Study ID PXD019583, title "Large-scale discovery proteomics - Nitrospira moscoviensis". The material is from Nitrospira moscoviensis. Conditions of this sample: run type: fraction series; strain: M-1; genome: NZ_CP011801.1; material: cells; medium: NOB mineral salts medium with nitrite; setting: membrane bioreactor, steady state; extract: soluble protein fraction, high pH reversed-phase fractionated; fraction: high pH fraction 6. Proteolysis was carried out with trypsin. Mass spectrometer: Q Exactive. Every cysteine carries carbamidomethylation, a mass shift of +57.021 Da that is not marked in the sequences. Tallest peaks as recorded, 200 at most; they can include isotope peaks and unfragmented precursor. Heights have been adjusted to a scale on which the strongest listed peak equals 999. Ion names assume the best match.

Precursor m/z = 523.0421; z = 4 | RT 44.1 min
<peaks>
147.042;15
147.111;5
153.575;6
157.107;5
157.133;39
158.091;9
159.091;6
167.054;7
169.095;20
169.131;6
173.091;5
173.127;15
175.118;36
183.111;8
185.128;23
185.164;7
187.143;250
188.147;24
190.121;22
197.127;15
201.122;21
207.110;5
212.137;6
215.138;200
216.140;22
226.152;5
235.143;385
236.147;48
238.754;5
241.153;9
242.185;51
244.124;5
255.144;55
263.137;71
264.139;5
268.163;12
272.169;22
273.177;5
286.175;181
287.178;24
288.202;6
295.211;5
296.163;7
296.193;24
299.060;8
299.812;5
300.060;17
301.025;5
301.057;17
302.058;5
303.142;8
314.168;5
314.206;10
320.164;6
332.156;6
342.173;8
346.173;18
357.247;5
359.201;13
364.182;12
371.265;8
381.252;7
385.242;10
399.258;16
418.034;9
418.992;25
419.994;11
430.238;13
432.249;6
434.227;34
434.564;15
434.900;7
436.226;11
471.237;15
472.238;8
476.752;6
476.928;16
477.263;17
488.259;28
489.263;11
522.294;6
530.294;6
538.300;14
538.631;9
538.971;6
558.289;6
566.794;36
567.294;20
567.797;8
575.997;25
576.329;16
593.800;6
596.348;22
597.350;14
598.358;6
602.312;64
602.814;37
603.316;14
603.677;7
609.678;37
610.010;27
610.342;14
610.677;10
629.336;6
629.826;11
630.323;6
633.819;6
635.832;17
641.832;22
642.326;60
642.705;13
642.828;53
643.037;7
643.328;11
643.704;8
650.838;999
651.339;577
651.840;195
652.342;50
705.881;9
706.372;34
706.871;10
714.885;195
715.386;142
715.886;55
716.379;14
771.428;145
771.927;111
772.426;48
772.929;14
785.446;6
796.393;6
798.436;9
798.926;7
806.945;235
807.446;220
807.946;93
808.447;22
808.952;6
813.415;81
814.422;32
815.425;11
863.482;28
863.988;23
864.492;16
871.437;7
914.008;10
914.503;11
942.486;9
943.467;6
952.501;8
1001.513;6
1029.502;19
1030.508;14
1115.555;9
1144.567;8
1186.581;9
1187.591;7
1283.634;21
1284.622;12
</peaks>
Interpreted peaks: y12++ = 650.838, y12++ 13C = 651.339, a2 = 235.143, TL-CO internal = 187.143, y15++ = 806.945, y15++ 13C = 807.446, TL internal = 215.138, y13++ = 714.885, y12++ 13C2 = 651.840, TLA internal = 286.175, y14++ = 771.428, y13++ 13C = 715.386, y14++ 13C = 771.927, y15++ 13C2 = 807.946, y8 = 813.415, b2 = 263.137, y11++ = 602.312, y12-NH3++ = 642.326, y13++ 13C2 = 715.886, y2-NH3 = 255.144, y12-NH3++ 13C = 642.828, LK internal = 242.185, y12++ 13C3 = 652.342, a2 13C = 236.147, y14++ 13C2 = 772.426, LA-CO internal = 157.133, y11++ 13C = 602.814, y17+++ = 609.678, y1 = 175.118, y10++ = 566.794, y13-NH3++ = 706.372, y12+++ = 434.227, y8 13C = 814.422, y16++ = 863.482, PAYR internal = 488.259, y17+++ 13C = 610.010, y16+++ = 575.997, VTL-H2O internal = 296.193, TLA internal 13C = 287.178, TL-CO internal 13C = 188.147, LA internal = 185.128, y16++ 13C = 863.988, y12-H2O++ = 641.832, y2 = 272.169, y15++ 13C3 = 808.447, TL internal 13C = 216.140, VT internal = 201.122, y12-NH3 = 1283.634, y10++ 13C = 567.294, PA internal = 169.095, b3-H2O = 346.173, b4 = 477.263, TLAL internal = 399.258, y13+++ = 476.928, y16++ 13C2 = 864.492, y16+++ 13C = 576.329, VT-CO internal = 173.127, y12+++ 13C = 434.564, TL-H2O internal = 197.127, y17+++ 13C2 = 610.342, y11++ 13C2 = 603.316, y15+++ = 538.300, y14++ 13C3 = 772.929, y4 = 430.238, y3 = 359.201, y18+++ = 642.705, TLA-H2O internal = 268.163, b3 = 364.182, y17++ 13C = 914.503, y12-NH3++ 13C2 = 643.328, y8 13C2 = 815.425, PAYR internal 13C = 489.263, VTLA internal = 385.242, y13-NH3++ 13C = 706.871, y17++ = 914.008, VTL internal = 314.206, y17+++ 13C3 = 610.677, y10-NH3 = 1115.555, y15-NH3++ = 798.436, y13-H2O++ = 705.881, y1-NH3 = 158.091, y15+++ 13C = 538.631, y11-NH3 = 1186.581, y9-NH3 = 952.501, y3-NH3 = 342.173, y10++ 13C2 = 567.797, VT-H2O internal = 183.111, y18+++ 13C = 643.037, y12+++ 13C2 = 434.900, y11-NH3 13C = 1187.591, y6 = 629.336, b5-H2O = 530.294, y9-NH3++ = 476.752, y11-NH3++ = 593.800, y16++++ = 432.249, y8-NH3 = 796.393, PAY internal = 332.156, y5 = 558.289, y1-H2O = 157.107, b2 13C = 264.139, y4-NH3++ = 207.110, KP internal = 226.152
Sequences that fit: {"YVTLALKPAYRPSAQASPR": "confident"}
Error: -4.2 ppm | Matched intensity: 92% | Bond coverage: 16 of 18 | Source protein: DUF1015 domain-containing protein (NITMOv2_3738, A0A0K2GH05) | Residues: 332-350 | Taxon: Nitrospira moscoviensis | Order not shown by the fragments: Y10-R11, P12-S13